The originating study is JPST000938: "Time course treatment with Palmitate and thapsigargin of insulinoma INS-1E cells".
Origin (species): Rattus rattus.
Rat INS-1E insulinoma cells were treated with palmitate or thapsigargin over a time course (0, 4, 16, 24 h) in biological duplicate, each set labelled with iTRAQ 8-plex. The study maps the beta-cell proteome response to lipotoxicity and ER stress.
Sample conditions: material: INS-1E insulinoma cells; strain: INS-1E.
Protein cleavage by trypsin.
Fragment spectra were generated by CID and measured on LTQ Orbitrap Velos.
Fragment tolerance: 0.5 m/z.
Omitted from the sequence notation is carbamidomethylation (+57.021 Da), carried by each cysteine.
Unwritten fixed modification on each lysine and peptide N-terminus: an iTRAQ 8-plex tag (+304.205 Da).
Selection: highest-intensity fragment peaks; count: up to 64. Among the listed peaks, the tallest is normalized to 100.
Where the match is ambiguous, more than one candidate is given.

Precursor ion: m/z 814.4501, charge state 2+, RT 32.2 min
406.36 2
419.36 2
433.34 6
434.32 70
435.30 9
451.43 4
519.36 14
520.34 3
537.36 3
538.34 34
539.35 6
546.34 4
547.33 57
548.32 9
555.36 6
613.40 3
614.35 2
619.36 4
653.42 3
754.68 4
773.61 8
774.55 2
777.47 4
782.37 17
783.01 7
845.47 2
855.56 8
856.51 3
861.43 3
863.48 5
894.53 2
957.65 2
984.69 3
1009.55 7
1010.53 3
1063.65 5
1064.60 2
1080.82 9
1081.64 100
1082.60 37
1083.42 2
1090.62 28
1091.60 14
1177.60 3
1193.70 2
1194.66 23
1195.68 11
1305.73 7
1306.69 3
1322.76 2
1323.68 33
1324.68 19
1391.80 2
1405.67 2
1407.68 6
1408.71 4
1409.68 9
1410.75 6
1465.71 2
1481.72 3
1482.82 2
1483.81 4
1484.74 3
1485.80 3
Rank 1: EIPETTDSK (99%)
Modifications: only the fixed ones
Formula: C56[13C]14H118N16[15N]2O25
Error: -4.3 ppm
Cleavages seen: 7 of 8
Order not shown by the fragments: none
Fragment ions: 406.36 a1 | 433.34 y1-H2O | 434.32 b1 | 435.30 b1 isotope | 451.43 y1 | 519.36 a2 | 538.34 y2 | 539.35 y2 isotope | 547.33 b2 | 548.32 b2 isotope | 653.42 y3 | 773.61 b4 | 774.55 b4 isotope | 855.56 y5 | 957.65 b6-H2O | 984.69 y6 | 1063.65 y7-H2O | 1081.64 y7 | 1082.60 y7 isotope | 1090.62 b7 | 1091.60 b7 isotope | 1177.60 b8 | 1194.66 y8 | 1195.68 y8 isotope